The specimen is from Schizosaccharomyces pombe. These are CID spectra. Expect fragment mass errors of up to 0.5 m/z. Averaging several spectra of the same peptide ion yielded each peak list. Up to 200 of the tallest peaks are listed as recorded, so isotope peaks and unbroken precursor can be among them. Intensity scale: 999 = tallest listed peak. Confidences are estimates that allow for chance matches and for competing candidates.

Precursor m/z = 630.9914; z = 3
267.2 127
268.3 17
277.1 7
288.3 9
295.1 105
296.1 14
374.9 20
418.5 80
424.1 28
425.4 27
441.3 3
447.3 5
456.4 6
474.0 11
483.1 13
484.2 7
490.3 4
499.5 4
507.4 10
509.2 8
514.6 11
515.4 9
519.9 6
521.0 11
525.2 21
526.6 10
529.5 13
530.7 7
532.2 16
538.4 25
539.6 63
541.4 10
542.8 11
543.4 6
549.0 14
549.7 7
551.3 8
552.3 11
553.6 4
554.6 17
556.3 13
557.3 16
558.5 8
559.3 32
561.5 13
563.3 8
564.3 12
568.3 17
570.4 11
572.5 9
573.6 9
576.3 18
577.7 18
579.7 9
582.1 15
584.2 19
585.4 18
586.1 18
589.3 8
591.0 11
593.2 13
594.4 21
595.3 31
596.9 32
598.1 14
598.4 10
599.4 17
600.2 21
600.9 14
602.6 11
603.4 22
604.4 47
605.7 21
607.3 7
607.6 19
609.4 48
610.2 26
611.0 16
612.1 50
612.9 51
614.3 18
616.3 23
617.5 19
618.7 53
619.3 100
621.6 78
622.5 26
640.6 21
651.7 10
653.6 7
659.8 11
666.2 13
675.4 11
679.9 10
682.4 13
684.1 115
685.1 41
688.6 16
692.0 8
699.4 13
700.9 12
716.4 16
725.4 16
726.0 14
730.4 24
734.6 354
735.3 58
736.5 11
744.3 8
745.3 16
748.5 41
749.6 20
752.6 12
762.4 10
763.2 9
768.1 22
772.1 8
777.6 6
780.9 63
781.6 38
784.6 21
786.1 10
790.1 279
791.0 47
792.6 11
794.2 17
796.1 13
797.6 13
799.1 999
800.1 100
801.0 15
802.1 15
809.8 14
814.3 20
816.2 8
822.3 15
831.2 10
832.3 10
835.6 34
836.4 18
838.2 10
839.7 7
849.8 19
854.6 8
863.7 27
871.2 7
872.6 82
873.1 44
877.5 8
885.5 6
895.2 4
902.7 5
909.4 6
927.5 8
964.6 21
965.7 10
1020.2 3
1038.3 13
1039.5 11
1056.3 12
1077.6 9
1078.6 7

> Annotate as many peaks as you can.
y_14++ at 799.1 | y_13++ at 734.6 | y_14-H2O++ at 790.1 | a_2 at 267.2 | y_12++ at 684.1 | b_2 at 295.1 | y_15++ at 872.6 | y_7++ at 418.5 | y_9++ at 539.6 | y_6 at 748.5 | y_7 at 835.6 | y_10++ at 596.9 | b_3 at 424.1 | y_3 at 425.4 | y_4 at 538.4 | b_4 at 525.2 | y_11++ at 640.6 | y_8 at 964.6 | b_7 at 814.3 | y_6 isotope at 749.6 | y_7 isotope at 836.4 | y_8 isotope at 965.7

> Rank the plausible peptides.
FFETSSDIESPIIHLR - confident, 99%

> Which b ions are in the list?
b2, b3, b4 and b7.